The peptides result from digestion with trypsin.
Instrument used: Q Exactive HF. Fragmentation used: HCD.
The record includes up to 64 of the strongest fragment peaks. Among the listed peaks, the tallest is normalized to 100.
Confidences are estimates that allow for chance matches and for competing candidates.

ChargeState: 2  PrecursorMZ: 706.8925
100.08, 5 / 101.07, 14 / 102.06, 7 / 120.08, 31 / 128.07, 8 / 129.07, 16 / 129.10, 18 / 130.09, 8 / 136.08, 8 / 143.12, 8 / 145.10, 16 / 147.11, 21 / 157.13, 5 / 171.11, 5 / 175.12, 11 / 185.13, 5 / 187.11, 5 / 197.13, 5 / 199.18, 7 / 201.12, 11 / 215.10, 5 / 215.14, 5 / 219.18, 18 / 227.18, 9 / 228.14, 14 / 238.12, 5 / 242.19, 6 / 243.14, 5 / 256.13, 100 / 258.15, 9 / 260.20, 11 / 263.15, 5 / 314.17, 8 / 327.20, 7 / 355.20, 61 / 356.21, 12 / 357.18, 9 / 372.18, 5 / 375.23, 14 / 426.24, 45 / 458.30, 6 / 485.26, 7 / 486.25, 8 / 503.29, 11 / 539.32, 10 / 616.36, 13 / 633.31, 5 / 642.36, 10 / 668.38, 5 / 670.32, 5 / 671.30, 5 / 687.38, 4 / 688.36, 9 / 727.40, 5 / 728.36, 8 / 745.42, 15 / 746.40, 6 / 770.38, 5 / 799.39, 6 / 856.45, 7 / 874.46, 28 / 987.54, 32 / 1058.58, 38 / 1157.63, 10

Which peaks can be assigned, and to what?
256.13 b2
355.20 b3
426.24 b4
1058.58 y9
987.54 y8
874.46 y7
147.11 y1
129.10 y1-H2O
745.42 y6
375.23 y3
228.14 a2
101.07 Imm-Q
260.20 y2
503.29 y4
314.17 internal ALE
130.09 y1-NH3
143.12 internal VA-CO
128.07 b1
102.06 Imm-E
485.26 internal LEEL
327.20 a3
856.45 y7-H2O
238.12 b2-H2O
243.14 internal LE
171.11 internal VA
157.13 internal AL-CO
727.40 y6-H2O
185.13 internal AL
100.08 a1

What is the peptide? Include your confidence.
[Formyl]-VQVALEELQDLK [good]

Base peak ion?
The ion b2 gives the peak at m/z 256.13; it corresponds to the first 2 residues (VQ), charge 1+.

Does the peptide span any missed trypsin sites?
It has none.

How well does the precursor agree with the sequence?
Compared with the calculated m/z (706.8852), the error amounts to +10.3 ppm.